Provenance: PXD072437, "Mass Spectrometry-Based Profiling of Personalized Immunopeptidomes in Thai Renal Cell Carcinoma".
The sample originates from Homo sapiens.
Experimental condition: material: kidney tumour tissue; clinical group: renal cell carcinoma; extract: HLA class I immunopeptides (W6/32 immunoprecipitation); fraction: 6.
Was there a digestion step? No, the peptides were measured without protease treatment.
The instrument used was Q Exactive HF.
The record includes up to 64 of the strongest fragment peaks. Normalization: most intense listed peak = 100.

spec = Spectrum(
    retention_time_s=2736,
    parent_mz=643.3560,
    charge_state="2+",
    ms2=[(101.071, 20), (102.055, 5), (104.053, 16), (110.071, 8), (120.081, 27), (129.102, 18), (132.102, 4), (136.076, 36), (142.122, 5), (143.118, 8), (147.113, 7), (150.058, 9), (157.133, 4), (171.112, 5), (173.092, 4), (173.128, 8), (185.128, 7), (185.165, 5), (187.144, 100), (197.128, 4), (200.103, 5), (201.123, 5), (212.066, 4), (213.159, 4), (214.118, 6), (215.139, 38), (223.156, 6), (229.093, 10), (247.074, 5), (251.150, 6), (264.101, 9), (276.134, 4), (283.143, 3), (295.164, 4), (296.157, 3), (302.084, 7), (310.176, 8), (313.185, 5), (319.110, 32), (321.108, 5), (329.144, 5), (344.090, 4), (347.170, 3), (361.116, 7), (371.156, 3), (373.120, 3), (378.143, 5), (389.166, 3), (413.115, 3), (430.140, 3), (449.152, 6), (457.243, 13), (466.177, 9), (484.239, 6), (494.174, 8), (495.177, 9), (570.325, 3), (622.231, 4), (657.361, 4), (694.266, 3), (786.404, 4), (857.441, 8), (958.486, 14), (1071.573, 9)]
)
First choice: TIITAESIFYK
Reliability: 99%
Other contenders: none
Monoisotopic mass: 1284.6966 Da
Matched intensity: 52%
Bonds covered: 9 of 10
Protein match: GATA zinc finger domain-containing protein 1 (GATAD1, Q8WUU5)
Ion assignments: 102.055 immonium E; 120.081 immonium F; 129.102 y1-H2O; 136.076 immonium Y; 147.113 y1; 173.092 TA internal; 173.128 SI-CO internal; 187.144 a2; 197.128 b2-H2O; 201.123 SI internal; 215.139 b2; 310.176 y2; 389.166 TAES internal; 457.243 y3; 570.325 y4; 657.361 y5; 786.404 y6; 857.441 y7; 958.486 y8; 1071.573 y9